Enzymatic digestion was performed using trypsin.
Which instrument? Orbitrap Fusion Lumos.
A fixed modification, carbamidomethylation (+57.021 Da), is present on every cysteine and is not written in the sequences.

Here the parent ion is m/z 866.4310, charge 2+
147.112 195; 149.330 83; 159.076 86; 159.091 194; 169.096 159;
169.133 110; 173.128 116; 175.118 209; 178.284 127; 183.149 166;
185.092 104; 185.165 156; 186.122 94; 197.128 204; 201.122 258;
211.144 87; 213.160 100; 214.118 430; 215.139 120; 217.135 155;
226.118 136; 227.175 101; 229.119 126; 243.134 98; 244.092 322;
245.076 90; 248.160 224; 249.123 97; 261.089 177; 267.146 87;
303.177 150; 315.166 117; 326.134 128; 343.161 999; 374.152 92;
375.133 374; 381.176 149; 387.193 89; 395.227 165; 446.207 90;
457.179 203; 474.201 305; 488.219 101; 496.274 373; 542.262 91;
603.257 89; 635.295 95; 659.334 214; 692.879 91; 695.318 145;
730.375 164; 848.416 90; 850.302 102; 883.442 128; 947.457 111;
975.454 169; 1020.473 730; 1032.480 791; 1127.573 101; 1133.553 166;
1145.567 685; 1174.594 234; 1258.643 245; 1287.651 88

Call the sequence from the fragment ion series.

Precursor (2+) at m/z 866.4310: neutral mass 1730.847 Da.

y series (read from the C-terminus; start 19.018, water plus a proton):
y1 147.112: +128.094 = K
y2 248.160: +101.048 = T
y3 395.227: +147.067 = F
y4 496.274: +101.047 = T
y5 659.334: +163.060 = Y
y6 730.375: +71.041 = A
y(n) 975.454: +245.079 = tentatively M + N, order unknown
y(n) 1032.480: +57.026 = G
y(n) 1145.567: +113.087 = L/I
y(n) 1258.643: +113.076 = L/I
Delta mass, final y ion to intact peptide (MH+): 473.21 = a stretch that the mass alone does not identify

Here is the b series, read from the N-terminus and starting from a proton (1.007):
b2 214.118: +213.111 = tentatively G + R, or N + V, order unknown
b3 343.161: +129.043 = E
b4 474.201: +131.040 = M

Sequence with mass gaps: <gap 213.111>EMLLG<gap 245.079>AYTFTK. I and L are not distinguished.

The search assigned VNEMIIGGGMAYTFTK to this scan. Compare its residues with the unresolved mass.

The gap of 213.111 is VN, calculated 213.111.
The gap of 245.079 is GGM, calculated 245.083.
Its calculated mass is 1730.837 Da, and the precursor gives 1730.847.

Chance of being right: 99%
Marked peaks: y1 = 147.112, y2 = 248.160, y3 = 395.227, y4 = 496.274, y5 = 659.334, y6 = 730.375, y9 = 975.454, y10 = 1032.480, y11 = 1145.567, y12 = 1258.643, b2 = 214.118, b3 = 343.161, b4 = 474.201, b3-NH3 = 326.134, b4-NH3 = 457.179, a2 = 186.122, a3 = 315.166, a4 = 446.207, internal II = 227.175, internal NE = 244.092, internal TF = 249.123, internal EM = 261.089, internal NEM = 375.133, internal NEMI = 488.219